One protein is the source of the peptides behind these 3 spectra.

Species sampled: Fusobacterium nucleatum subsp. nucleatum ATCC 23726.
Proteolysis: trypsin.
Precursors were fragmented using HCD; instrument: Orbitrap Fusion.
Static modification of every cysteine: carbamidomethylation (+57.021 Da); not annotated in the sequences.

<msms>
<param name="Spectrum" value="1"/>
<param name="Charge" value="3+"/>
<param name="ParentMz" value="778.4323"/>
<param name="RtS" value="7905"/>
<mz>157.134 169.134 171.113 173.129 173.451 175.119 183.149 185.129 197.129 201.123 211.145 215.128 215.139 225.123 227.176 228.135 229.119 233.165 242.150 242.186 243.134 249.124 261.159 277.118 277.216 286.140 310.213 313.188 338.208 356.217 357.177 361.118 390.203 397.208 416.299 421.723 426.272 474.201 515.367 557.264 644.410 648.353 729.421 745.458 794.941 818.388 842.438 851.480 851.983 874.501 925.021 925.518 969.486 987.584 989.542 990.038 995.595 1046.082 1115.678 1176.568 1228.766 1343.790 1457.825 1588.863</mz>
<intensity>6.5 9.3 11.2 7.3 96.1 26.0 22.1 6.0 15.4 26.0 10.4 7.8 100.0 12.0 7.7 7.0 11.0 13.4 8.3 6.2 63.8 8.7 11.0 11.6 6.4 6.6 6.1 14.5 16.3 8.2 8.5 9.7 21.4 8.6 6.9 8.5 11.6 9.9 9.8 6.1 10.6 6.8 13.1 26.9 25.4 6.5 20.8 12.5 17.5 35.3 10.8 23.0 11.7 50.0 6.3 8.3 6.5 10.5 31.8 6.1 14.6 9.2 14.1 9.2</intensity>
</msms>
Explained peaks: y1 +R (175.119); y3 +LK (416.299); y4 +V (515.367); y5 +E (644.410); y6 +T (745.458); y7 +E (874.501); y8 +L (987.584); y9 +K (1115.678); y10 +L (1228.766); y11 +D (1343.790); y12 +N (1457.825); y12++ (729.421); y13 +M (1588.863); y13++ (794.941); y14++ +L (851.480); y15++ +F (925.021); y16++ +E (989.542); y17++ +L (1046.082); b2 +EI (243.134); b3 +L (356.217); b2-H2O (225.123); b3-H2O (338.208); a2 (215.139); int(DL-CO) (201.123); int(IL) (227.176); int(DL) (229.119); int(FL-CO) (233.165); int(LK) (242.186); int(EF-CO) (249.124); int(FL) (261.159); int(EF) (277.118); int(MND) (361.118); int(LEF) (390.203); int(LMND) (474.201); y14++ M+1 (851.983); y15++ M+1 (925.518); y16++ M+1 (990.038)
Assignment: EILEFLMNDLKLETEVLKR - firm, 99%

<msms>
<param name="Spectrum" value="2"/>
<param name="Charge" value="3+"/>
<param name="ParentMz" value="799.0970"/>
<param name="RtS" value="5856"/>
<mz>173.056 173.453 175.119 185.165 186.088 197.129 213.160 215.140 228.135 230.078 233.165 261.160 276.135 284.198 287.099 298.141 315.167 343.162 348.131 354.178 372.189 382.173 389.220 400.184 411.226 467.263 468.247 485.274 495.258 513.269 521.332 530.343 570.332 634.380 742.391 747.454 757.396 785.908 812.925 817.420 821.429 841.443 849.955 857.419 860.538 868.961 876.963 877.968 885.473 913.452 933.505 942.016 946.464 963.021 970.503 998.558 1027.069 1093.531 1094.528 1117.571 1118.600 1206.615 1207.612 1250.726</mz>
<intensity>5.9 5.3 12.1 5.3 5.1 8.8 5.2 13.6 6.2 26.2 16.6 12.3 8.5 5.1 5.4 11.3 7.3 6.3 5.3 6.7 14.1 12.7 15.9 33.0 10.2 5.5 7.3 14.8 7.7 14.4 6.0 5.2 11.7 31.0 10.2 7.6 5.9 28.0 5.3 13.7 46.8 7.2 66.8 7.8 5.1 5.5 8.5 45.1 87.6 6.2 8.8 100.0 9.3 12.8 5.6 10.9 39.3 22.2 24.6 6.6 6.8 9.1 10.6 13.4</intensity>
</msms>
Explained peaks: y4 (530.343); y8++ (521.332); y10++ +PE (634.380); y15++ (849.955); y16++ +A (885.473); y17++ +I (942.016); y18++ +I (998.558); y19++ +G (1027.069); b2 +DG (173.056); b3 +G (230.078); b4 +L (343.162); b5 +G (400.184); b6 +I (513.269); b18++ (868.961); y10-NH3 (1250.726); y14-NH3++ (812.925); y15-NH3++ (841.443); y16-NH3++ (876.963); y17-NH3++ (933.505); b5-H2O (382.173); b6-H2O (495.258); a4 (315.167); a5 (372.189); a6 (485.274); int(AGG) (186.088); int(NI) (228.135); int(LGI) (284.198)
Assignment: DGGLGIIAGGGMEPELLRENIRK - firm, 99%

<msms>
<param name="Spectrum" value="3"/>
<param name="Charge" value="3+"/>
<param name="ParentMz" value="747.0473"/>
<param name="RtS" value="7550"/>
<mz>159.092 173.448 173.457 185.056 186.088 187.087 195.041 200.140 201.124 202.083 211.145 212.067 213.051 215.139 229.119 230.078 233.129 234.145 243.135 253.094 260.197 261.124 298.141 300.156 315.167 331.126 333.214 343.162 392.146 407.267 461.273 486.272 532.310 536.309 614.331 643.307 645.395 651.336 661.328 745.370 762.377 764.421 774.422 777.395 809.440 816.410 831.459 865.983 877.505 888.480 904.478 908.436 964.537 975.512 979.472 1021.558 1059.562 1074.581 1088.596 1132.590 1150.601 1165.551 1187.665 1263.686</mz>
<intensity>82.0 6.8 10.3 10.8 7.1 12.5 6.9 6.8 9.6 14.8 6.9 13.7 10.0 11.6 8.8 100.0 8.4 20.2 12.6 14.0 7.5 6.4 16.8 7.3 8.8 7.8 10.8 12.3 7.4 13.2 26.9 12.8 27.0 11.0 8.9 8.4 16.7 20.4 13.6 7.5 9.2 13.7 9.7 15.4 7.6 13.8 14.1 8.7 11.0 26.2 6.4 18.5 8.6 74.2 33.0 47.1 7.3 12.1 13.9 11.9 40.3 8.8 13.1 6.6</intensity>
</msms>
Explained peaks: y2 +SK (234.145); y3 +V (333.214); y5 +GA (461.273); y6 +A (532.310); y7 +L (645.395); y9 +GE (831.459); y10 +G (888.480); y11 +S (975.512); y12 +V (1074.581); b2 +YP (261.124); b7 (777.395); b8 +M (908.436); b9 +A (979.472); b10 +W (1165.551); a2 (233.129); int(SGG) (202.083); int(GEL) (300.156); int(GAVS) (315.167); int(SGGE) (331.126); int(PIFQ) (486.272); int(PIFQGA) (614.331); imm W (159.092)
Assignment: YPIFQGAMAWVSGGELAGAVSK - firm, 99%
Probably mixed in: DNIEGSLIDEFLK, 2+, precursor 746.88. Ions: b2 (230.078); y2 (260.197); b3 (343.162); y3 (407.267); y4 (536.309); y5 (651.336); y6 (764.421); y7 (877.505); y8 (964.537); y9 (1021.558); y10 (1150.601); y11 (1263.686)

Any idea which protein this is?
Putative enoyl-[acyl-carrier-protein] reductase II (fabI, D5RC53).

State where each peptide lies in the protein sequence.
YPIFQGAMAWVSGGELAGAVSK (14-35), DGGLGIIAGGGMEPELLRENIRK (36-58), EILEFLMNDLKLETEVLKR (293-311).

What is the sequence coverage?
They cover 20% of the protein, 64 of its 318 residues.